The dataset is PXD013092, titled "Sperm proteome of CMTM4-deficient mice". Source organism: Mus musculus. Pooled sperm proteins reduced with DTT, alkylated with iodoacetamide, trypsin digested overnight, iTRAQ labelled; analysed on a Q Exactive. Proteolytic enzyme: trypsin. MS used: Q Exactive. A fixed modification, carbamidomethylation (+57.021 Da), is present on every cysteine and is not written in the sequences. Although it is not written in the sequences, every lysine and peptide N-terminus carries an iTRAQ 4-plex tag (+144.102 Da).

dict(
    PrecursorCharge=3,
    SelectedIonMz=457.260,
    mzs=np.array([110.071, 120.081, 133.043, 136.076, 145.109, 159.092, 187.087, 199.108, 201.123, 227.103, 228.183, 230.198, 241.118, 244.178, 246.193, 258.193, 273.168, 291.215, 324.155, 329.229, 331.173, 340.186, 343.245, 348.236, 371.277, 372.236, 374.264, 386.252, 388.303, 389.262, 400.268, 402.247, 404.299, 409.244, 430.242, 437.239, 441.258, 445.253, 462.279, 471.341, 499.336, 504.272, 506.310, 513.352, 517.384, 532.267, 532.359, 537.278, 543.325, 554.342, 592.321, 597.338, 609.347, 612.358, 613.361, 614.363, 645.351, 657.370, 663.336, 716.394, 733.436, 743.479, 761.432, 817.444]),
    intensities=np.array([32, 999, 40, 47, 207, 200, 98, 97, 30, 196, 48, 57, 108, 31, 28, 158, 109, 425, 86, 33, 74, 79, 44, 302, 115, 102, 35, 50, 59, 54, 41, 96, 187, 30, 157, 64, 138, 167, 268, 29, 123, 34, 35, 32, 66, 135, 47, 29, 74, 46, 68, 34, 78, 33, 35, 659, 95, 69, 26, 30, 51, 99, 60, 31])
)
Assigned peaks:
291.215	y(1)
348.236	y(2)
462.279	y(3)
609.347	y(4)
258.193	b(1)
371.277	b(2)
499.336	b(3)
614.363	b(4)
761.432	b(5)
445.253	y(3)-NH3
592.321	y(4)-NH3
597.338	b(4)-NH3
230.198	a(1)
471.341	a(3)
733.436	a(5)
120.081	imm. F
145.109	whole tag
Peptide candidates:
* LLQDFFNGK (prob. 0.99)
Mods: only the fixed ones
Calculated mass: 1368.7645 Da
Cleavages seen: 8 of 8
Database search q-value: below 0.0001